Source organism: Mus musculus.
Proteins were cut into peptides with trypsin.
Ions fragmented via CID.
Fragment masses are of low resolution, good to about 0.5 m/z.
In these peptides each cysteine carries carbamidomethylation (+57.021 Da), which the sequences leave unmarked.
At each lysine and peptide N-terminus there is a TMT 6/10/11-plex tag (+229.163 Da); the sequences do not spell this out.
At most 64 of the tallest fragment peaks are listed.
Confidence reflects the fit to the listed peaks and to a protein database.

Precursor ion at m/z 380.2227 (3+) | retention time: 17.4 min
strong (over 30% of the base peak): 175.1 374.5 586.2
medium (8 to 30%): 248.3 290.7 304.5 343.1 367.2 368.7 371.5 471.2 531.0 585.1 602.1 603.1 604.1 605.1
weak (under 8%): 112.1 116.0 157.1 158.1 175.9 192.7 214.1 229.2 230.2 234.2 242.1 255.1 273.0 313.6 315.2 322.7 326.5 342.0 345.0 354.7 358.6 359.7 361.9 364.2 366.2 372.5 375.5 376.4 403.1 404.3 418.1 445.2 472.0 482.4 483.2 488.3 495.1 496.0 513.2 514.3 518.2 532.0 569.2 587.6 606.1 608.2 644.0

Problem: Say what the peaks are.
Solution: 175.1 y1+, 248.3 b2++, 322.7 y5++, 367.2 b1+, 368.7 b4++, 374.5 precursor-H2O+++, 403.1 y3+, 404.3 y3+ 13C, 495.1 b2+, 496.0 b2+ 13C, 531.0 y4+, 532.0 y4+ 13C, 608.2 b3+

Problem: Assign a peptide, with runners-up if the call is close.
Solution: HQLQVER (confidence 99%)

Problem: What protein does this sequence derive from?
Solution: Zinc finger BED domain-containing protein 3 (Zbed3, Q9D0L1), residues 174 to 180.

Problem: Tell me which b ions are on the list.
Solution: b1, b2, b3 and b4.